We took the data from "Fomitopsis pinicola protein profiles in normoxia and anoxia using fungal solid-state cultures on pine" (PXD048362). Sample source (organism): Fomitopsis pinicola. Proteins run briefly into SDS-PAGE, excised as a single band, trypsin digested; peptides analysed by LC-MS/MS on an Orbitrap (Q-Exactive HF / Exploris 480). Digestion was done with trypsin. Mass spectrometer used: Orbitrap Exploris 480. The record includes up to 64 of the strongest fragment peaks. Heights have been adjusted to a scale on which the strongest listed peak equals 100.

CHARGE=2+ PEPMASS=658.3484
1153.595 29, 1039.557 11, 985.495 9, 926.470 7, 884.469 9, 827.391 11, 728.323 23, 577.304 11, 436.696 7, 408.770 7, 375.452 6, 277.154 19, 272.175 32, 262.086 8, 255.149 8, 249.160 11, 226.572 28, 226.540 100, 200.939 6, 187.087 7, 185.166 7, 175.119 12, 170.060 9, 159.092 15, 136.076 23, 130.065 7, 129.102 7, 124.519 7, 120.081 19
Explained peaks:
- immonium Y, 136.076
- y1+, 175.119
- a2+, 249.160
- y2-NH3+, 255.149
- y2+, 272.175
- b2+, 277.154
- y6+, 728.323
- y7+, 827.391
- y8+, 926.470
- y9+, 1039.557
Ranked matches:
1) YLLVVPDDEPR | 0.99
Modified residues: none | Calculated mass: 1314.6820 Da | Precursor mass error: +0.2 ppm | Intensity explained: 35% | Bonds covered: 6 of 10 | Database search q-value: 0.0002 | Precursor neutral mass: 1314.682 Da | Residues whose order the peaks leave open: Y1-L2, P6-E9